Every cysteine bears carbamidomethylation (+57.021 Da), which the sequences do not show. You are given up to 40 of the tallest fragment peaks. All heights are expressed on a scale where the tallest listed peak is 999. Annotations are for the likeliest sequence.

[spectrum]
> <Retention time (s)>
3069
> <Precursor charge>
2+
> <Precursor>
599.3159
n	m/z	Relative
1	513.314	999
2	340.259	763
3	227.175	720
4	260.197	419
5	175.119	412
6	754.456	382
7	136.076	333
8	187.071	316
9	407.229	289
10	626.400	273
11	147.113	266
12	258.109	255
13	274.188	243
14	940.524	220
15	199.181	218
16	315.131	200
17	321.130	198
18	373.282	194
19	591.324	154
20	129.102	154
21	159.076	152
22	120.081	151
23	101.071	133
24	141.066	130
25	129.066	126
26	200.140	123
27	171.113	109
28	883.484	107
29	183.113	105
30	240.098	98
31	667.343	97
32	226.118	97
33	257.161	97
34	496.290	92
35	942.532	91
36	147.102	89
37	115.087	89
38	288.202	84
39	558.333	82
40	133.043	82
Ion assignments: 175.12 -> y1 +R; 288.20 -> y2 +L; 513.31 -> y4 +PQ; 626.40 -> y5 +L; 754.46 -> y6 +Q; 940.52 -> y8 +GE; 187.07 -> b2 +AD; 258.11 -> b3 +A; 315.13 -> b4 +G; 496.29 -> y4-17; 240.10 -> b3-18; 159.08 -> a2; 101.07 -> immonium Q
Possible peptides:
* ADAGEQLPQLR [secure]
Modifications: none | Chemical formula: C50H84N16O18 | Calculated monoisotopic mass: 1196.6149 Da | Error: +1.9 ppm | Share of listed intensity explained: 40% | Bond coverage: 8 of 10 | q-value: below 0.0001 | Organism: Chlamydomonas reinhardtii | Precursor neutral mass: 1196.617 Da | Order taken from the database: A1-D2, P8-Q9

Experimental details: Source species: Chlamydomonas reinhardtii. Conditions of this sample: strain: 21gr (CC-1690, mt+); genotype: wild type; material: cilia. The proteins underwent trypsin digestion. MS instrument: Q Exactive HF | fragmentation: HCD.